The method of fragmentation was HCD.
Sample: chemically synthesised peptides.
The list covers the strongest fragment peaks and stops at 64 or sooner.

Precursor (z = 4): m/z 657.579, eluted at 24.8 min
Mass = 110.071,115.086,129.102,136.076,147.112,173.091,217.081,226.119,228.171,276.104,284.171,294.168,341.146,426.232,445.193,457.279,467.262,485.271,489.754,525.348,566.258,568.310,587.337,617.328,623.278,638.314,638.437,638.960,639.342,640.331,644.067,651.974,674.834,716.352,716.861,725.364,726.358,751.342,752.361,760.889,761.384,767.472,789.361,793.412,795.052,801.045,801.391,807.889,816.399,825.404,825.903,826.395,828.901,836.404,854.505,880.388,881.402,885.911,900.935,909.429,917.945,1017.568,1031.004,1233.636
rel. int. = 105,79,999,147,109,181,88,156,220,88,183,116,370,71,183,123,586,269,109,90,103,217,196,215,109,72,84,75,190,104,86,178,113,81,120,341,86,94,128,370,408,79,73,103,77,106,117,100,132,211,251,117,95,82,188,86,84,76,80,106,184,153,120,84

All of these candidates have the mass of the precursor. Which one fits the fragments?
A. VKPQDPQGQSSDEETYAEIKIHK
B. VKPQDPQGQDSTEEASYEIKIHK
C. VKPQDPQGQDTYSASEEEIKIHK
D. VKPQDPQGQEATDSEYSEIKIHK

D. How many b and y ions match? 11 for A, 12 for B, 11 for C and 18 for D.

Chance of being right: 99%
Fragment ions: 110.07 = immonium H; 129.10 = y1-H2O+; 136.08 = immonium Y; 147.11 = y1+; 228.17 = b2+; 284.17 = y2+; 341.15 = int. PQD; 489.75 = b9++; 525.35 = y4+; 566.26 = int. PQDPQ; 568.31 = b5+; 617.33 = y10++; 623.28 = int. PQDPQG; 638.44 = y5+; 674.83 = y11++; 716.35 = y12-H2O++; 716.86 = y12-NH3++; 725.36 = y12++; 752.36 = y13-NH3++; 760.89 = y13++; 761.38 = y13++ M+1; 767.47 = y6+; 793.41 = b7+; 816.40 = y14-H2O++; 825.40 = y14++; 825.90 = y14++ M+1; 854.51 = y7+; 909.43 = y16-NH3++; 917.95 = y16++; 1017.57 = y8+; 1233.64 = y10+